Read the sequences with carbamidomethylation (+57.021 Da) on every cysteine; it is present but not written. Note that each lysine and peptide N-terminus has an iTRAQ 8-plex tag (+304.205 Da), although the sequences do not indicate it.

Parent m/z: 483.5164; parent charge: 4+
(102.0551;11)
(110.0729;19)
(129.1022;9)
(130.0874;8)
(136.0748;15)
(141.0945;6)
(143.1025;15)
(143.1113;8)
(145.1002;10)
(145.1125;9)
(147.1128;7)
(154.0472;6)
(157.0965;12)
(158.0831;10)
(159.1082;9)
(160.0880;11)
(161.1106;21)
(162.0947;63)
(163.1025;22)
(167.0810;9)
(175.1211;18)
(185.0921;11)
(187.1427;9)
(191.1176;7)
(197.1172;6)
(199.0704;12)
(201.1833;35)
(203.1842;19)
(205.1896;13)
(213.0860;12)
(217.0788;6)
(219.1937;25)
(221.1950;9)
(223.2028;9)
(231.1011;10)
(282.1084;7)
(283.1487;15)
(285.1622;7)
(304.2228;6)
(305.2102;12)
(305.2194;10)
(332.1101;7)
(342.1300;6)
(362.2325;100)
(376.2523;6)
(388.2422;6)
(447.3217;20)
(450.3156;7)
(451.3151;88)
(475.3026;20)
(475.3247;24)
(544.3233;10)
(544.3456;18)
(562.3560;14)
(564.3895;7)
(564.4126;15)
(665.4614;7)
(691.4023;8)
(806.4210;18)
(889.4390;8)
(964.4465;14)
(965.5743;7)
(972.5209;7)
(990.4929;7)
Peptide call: GLSEDTTEETLK
Reliability: confident, 99%
Formula: C68[13C]14H139N19[15N]2O31
Theoretical neutral mass: 1930.0356 Da
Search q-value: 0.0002
Residues whose order the peaks leave open: T6-E9
Fragment annotation:
102.0551  immonium E
332.1101  int SED
362.2325  b1
447.3217  a2
451.3151  y1
475.3247  b2
544.3456  b3-H2O
562.3560  b3
564.4126  y2
665.4614  y3
691.4023  b4
806.4210  b5
990.4929  b7-H2O

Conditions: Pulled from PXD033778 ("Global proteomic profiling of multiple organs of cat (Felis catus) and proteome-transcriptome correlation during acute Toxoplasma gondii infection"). The sample analysed here came from Felis catus. Recorded for this sample: time: 7 days post-infection. For digestion, trypsin was used. MS/MS acquired on TripleTOF 5600.